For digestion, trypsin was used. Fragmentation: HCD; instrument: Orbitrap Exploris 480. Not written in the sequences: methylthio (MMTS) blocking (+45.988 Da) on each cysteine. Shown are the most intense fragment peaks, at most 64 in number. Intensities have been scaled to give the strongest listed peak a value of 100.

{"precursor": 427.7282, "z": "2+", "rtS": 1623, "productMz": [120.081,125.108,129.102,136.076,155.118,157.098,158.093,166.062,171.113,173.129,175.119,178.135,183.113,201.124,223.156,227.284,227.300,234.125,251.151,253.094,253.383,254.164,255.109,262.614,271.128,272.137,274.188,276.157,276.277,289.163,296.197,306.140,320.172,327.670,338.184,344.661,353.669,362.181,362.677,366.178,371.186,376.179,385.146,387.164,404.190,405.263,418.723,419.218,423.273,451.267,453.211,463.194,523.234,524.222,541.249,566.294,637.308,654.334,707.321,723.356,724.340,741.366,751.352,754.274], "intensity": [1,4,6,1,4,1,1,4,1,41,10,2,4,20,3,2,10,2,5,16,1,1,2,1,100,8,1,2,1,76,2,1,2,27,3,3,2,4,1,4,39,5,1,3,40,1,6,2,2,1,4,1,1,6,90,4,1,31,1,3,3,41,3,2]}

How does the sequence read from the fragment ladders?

The precursor, m/z 427.7282 with charge state 2+, has neutral mass 853.442 Da.

The y ladder begins at 19.018 (water plus a proton) and is read from the C-terminus:
y1 175.119: +156.101 = R
y2 289.163: +114.044 = N
y3 404.190: +115.027 = D
y4 541.249: +137.059 = H
y5 654.334: +113.085 = L/I
y6 741.366: +87.032 = S
The gap from the last y ion to the whole peptide (MH+) is 113.08, which corresponds to L/I

The b ions, taken from the N-terminus, build up from a proton (1.007):
b2 201.124: +200.117 = possibly L/I + S, or T + V
b4 451.267: +250.143 = possibly H + L/I
b5 566.294: +115.027 = D
Spacing between the final b ion and MH+ minus water: 270.14 = possibly N + R

The spectrum matches LSIHDNR, whose calculated mass is 853.441 Da. The mass differences alone cannot distinguish L from I.

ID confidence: 99%
Peak assignments: 158.093: y1-NH3 | 173.129: a2 | 175.119: y1 | 183.113: b2-H2O | 201.124: b2 | 223.156: int IH-CO | 251.151: int IH | 253.094: int HD | 262.614: y4-NH3(2+) | 271.128: y4(2+) | 272.137: y2-NH3 | 289.163: y2 | 296.197: b3-H2O | 320.172: int SIH-H2O | 327.670: y5(2+) | 338.184: int SIH | 362.181: y6-H2O(2+) | 362.677: y6-NH3(2+) | 366.178: int IHD | 371.186: y6(2+) | 387.164: y3-NH3 | 404.190: y3 | 418.723: p-H2O(2+) | 419.218: p-NH3(2+) | 423.273: a4 | 451.267: b4 | 453.211: int SIHD | 523.234: y4-H2O | 524.222: y4-NH3 | 541.249: y4 | 566.294: b5 | 637.308: y5-NH3 | 654.334: y5 | 723.356: y6-H2O | 724.340: y6-NH3 | 741.366: y6